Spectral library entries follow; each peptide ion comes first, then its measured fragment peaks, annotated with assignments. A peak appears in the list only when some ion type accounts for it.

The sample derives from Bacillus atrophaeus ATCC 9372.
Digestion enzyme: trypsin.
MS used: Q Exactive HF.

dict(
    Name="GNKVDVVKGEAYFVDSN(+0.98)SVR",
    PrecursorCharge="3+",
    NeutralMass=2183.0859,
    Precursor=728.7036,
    peaks=[(175.119, 22, "y1"), (187.108, 13, "int. SV"), (228.172, 14, "int. KV"), (235.108, 10, "int. AY"), (282.155, 12, "b3-H2O"), (283.142, 32, "b3-NH3"), (300.165, 13, "b3"), (314.171, 20, "int. VDV"), (361.219, 78, "y3"), (381.224, 20, "b4-H2O"), (386.204, 15, "int. KGEA"), (399.235, 42, "b4"), (476.249, 21, "y4"), (514.263, 11, "b5"), (563.276, 75, "y5"), (613.325, 25, "b6"), (678.306, 100, "y6"), (712.396, 26, "b7"), (736.856, 24, "y13^2"), (777.374, 80, "y7"), (786.394, 18, "y14^2"), (893.430, 38, "y16^2"), (924.436, 85, "y8"), (942.962, 21, "y17^2"), (1080.551, 13, "b11-NH3"), (1087.501, 40, "y9"), (1158.541, 13, "y10"), (1344.615, 46, "y12")]
)
How sure: very strong